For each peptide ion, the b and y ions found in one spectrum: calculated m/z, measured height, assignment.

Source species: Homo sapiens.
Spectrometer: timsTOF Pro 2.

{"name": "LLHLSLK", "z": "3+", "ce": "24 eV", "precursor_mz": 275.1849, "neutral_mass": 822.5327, "msms": {"260.1969": [806, "y2"], "299.1896": [999, "y5++"], "347.2289": [859, "y3"], "364.2343": [579, "b3"], "460.3130": [833, "y4"], "597.3719": [614, "y5"]}}

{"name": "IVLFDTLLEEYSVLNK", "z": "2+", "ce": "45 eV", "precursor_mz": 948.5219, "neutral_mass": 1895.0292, "msms": {"213.1598": [322, "b2"], "261.1557": [553, "y2"], "326.2438": [334, "b3"], "374.2398": [402, "y3"], "473.3082": [283, "y4"], "473.3122": [259, "b4"], "560.3402": [295, "y5"], "588.3392": [223, "b5"], "689.3868": [251, "b6"], "723.4036": [426, "y6"], "802.4709": [310, "b7"], "852.4462": [466, "y7"], "915.5550": [525, "b8"], "981.4888": [999, "y8"], "1044.5975": [84, "b9"], "1094.5729": [302, "y9"], "1173.6401": [279, "b10"], "1207.6569": [287, "y10"], "1308.7046": [362, "y11"], "1336.7035": [115, "b11"], "1423.7314": [406, "y12"], "1423.7355": [283, "b12"], "1570.7999": [203, "y13"], "1683.8840": [123, "y14"]}}

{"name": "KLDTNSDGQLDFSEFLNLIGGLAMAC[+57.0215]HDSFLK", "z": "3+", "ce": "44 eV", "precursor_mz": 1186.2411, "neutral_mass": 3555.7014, "msms": {"659.3359": [170, "b6"], "746.3832": [999, "y6"], "760.3734": [697, "y14++"], "774.3628": [565, "b7"], "959.4429": [70, "b9"], "1019.4918": [689, "b18++"], "1108.4915": [201, "y9"], "1133.0553": [496, "b21++"], "1179.5286": [271, "y10"], "1187.5538": [589, "b11"], "1299.6401": [503, "y23++"], "1392.1802": [759, "y25++"], "1658.2684": [480, "y30++"]}}

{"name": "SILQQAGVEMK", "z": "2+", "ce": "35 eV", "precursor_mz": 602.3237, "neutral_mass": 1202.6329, "msms": {"407.1959": [805, "y3"], "563.2858": [313, "y5"], "634.3229": [798, "y6"], "641.3617": [350, "b6"], "762.3815": [388, "y7"], "797.4516": [589, "b8"], "890.4400": [999, "y8"], "1003.5241": [507, "y9"]}}

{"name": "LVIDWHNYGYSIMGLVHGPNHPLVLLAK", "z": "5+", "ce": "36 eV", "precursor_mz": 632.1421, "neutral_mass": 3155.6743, "msms": {"213.1598": [326, "b2"], "439.7296": [361, "b7++"], "444.3181": [268, "y4"], "521.2612": [562, "b8++"], "543.3865": [263, "y5"], "579.8533": [999, "y11++"], "631.3036": [40, "b10++"], "648.3828": [406, "y12++"], "656.4705": [232, "y6"], "697.9170": [754, "y13++"], "753.5233": [544, "y7"], "764.4090": [375, "b6"], "782.9697": [923, "y15++"], "848.4900": [794, "y16++"], "878.4519": [219, "b7"], "890.5822": [40, "y8"], "905.0320": [633, "y17++"], "1004.6251": [375, "y9"], "1098.5367": [245, "b9"], "1101.6779": [232, "y10"], "1158.6993": [410, "y11"], "1295.7583": [250, "y12"], "1348.6321": [236, "b11"]}}

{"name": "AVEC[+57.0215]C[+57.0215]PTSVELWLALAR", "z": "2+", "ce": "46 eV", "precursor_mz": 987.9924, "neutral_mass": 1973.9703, "msms": {"246.1561": [610, "y2"], "300.1554": [879, "b3"], "359.2401": [845, "y3"], "430.2773": [396, "y4"], "460.1860": [764, "b4"], "543.3613": [623, "y5"], "620.2167": [784, "b5"], "717.2695": [355, "b6"], "729.4406": [945, "y6"], "818.3171": [148, "b7"], "842.5247": [764, "y7"], "905.3492": [241, "b8"], "971.5673": [557, "y8"], "1004.4176": [537, "b9"], "1070.6357": [302, "y9"], "1157.6677": [490, "y10"], "1246.5442": [442, "b11"], "1258.7155": [302, "y11"], "1355.7682": [999, "y12"], "1432.6235": [315, "b12"], "1515.7988": [288, "y13"]}}

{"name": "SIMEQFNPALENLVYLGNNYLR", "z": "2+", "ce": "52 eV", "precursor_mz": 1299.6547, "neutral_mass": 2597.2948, "msms": {"565.3093": [999, "y4"], "589.2650": [957, "b5"], "679.3522": [531, "y5"], "736.3737": [882, "y6"], "849.4577": [223, "y7"], "850.3763": [659, "b7"], "1012.5211": [744, "y8"], "1018.4662": [638, "b9"], "1111.5895": [340, "y9"], "1224.6736": [319, "y10"], "1374.6359": [584, "b12"]}}

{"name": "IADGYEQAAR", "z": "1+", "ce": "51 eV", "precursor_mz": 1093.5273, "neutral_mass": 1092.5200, "msms": {"300.1554": [389, "b3"], "357.1768": [798, "b4"], "574.2944": [476, "y5"], "649.2828": [161, "b6"], "777.3414": [436, "b7"], "794.3792": [965, "y7"], "909.4061": [329, "y8"], "919.4156": [154, "b9"], "980.4432": [999, "y9"]}}

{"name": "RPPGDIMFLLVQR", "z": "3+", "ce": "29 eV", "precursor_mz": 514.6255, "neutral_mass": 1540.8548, "msms": {"402.2459": [536, "y3"], "457.7313": [418, "b8++"], "515.3300": [310, "y4"], "523.2623": [672, "b5"], "628.4141": [559, "y5"], "636.3464": [626, "b6"], "767.3869": [469, "b7"], "775.4825": [999, "y6"], "906.5229": [361, "y7"], "914.4553": [378, "b8"], "1027.5393": [491, "b9"]}}

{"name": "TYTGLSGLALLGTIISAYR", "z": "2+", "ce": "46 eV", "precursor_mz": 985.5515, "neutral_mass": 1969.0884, "msms": {"265.1183": [187, "b2"], "338.1823": [721, "y2"], "366.1660": [458, "b3"], "409.2194": [465, "y3"], "423.1874": [368, "b4"], "496.2514": [576, "y4"], "536.2715": [548, "b5"], "609.3355": [597, "y5"], "623.3035": [368, "b6"], "680.3250": [638, "b7"], "722.4196": [624, "y6"], "793.4091": [999, "b8"], "823.4672": [361, "y7"], "864.4462": [777, "b9"], "880.4887": [451, "y8"], "977.5302": [340, "b10"], "993.5728": [270, "y9"], "1090.6143": [576, "b11"], "1106.6569": [548, "y10"], "1147.6357": [340, "b12"], "1177.6940": [423, "y11"], "1248.6835": [284, "b13"], "1290.7780": [326, "y12"], "1347.7994": [444, "y13"], "1434.8315": [166, "y14"]}}

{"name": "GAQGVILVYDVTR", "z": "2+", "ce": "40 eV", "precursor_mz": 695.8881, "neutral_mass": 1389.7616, "msms": {"257.1244": [477, "b3"], "314.1459": [331, "b4"], "375.2350": [458, "y3"], "413.2143": [134, "b5"], "490.2620": [223, "y4"], "526.2984": [134, "b6"], "639.3824": [340, "b7"], "653.3253": [175, "y5"], "738.4509": [204, "b8"], "752.3937": [716, "y6"], "865.4778": [779, "y7"], "978.5619": [999, "y8"], "1077.6302": [200, "y9"], "1134.6517": [321, "y10"]}}

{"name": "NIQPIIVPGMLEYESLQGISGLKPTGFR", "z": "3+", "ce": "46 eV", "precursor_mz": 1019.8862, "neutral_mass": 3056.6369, "msms": {"228.1343": [378, "b2"], "356.1928": [676, "b3"], "379.2088": [408, "y3"], "438.2585": [512, "y8++"], "453.2456": [439, "b4"], "566.3297": [463, "b5"], "577.3093": [384, "y5"], "679.4138": [639, "b6"], "687.3986": [786, "y13++"], "705.4042": [390, "y6"], "778.4822": [603, "b7"], "795.4359": [463, "y15++"], "875.5098": [530, "y8"], "941.4889": [420, "y17++"], "962.5418": [353, "y9"], "998.0309": [451, "y18++"], "1092.0619": [749, "y20++"], "1132.6473": [329, "y11"], "1140.5883": [798, "y21++"], "1190.1224": [847, "y22++"], "1246.6646": [396, "y23++"], "1260.7059": [244, "y12"], "1303.2065": [536, "y24++"], "1305.7235": [55, "b12"], "1351.7329": [999, "y25++"]}}

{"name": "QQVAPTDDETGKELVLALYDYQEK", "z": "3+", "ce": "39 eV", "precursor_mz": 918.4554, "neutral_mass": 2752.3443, "msms": {"257.1244": [348, "b2"], "356.1928": [325, "b3"], "404.2140": [335, "y3"], "427.2299": [610, "b4"], "567.2773": [357, "y4"], "571.7900": [466, "y9++"], "625.3304": [457, "b6"], "682.3043": [366, "y5"], "700.3204": [366, "b13++"], "742.3876": [285, "y12++"], "756.8625": [86, "b14++"], "806.3967": [375, "b15++"], "845.3676": [570, "y6"], "855.3843": [389, "b8"], "862.9387": [312, "b16++"], "898.4573": [312, "b17++"], "954.9993": [321, "b18++"], "958.4517": [619, "y7"], "984.4269": [430, "b9"], "1007.5044": [520, "y17++"], "1029.4888": [380, "y8"], "1065.0178": [203, "y18++"], "1094.0444": [371, "b20++"], "1115.5417": [262, "y19++"], "1142.5729": [389, "y9"], "1164.0681": [999, "y20++"], "1175.5760": [280, "b21++"], "1199.5867": [466, "y21++"], "1241.6412": [108, "y10"], "1249.1208": [470, "y22++"], "1304.1267": [389, "b23++"], "1483.7679": [226, "y12"]}}